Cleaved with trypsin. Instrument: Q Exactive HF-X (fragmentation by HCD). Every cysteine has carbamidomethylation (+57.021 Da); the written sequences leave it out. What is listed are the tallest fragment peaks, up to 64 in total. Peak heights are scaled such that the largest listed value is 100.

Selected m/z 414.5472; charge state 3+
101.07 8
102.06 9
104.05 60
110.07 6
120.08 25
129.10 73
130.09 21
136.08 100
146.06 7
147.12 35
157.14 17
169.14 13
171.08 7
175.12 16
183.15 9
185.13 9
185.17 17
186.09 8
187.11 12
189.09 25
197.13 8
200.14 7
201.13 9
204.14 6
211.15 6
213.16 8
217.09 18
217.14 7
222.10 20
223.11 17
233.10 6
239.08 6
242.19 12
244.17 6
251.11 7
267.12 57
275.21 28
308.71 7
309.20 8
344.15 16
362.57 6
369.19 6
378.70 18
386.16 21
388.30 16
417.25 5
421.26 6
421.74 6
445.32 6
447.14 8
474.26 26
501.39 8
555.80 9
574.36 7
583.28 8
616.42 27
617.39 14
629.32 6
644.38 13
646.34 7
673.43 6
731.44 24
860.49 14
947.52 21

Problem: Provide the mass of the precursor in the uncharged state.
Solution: By the relation M = (m/z − 1.00728) × 3, M is 1240.620 Da.

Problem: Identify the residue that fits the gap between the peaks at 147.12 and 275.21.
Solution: The peaks are 128.09 apart, matching lysine (K) with residue mass 128.09.

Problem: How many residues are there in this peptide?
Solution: A total of 10 residues.

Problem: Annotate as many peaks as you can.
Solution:
136.08,immonium Y
129.10,y1-H2O
104.05,immonium M
267.12,a2
147.12,y1
275.21,y2
616.42,y5
474.26,y8^2
731.44,y6
947.52,y8
130.09,y1-NH3
388.30,y3
860.49,y7
102.06,immonium E
555.80,y9^2
447.14,int(SEDD)
501.39,y4
421.74,y7-H2O^2

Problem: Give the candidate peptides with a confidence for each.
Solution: MYSEDDIIKK, 99%

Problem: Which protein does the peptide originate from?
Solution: Master regulator for biofilm formation via regulation of RNase Y (rnyA, A0A1D2L3A4, Brochothrix thermosphacta), residues 1 to 10.

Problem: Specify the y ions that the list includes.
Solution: y1, y2, y3, y4, y5, y6, y7, y8 and y9.

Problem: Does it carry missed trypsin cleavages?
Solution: The missed-cleavage count is 1, with no cut after K9.

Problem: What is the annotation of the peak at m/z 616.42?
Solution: At m/z 616.42: y5, corresponding to the last 5 residues (DIIKK), charge 1+.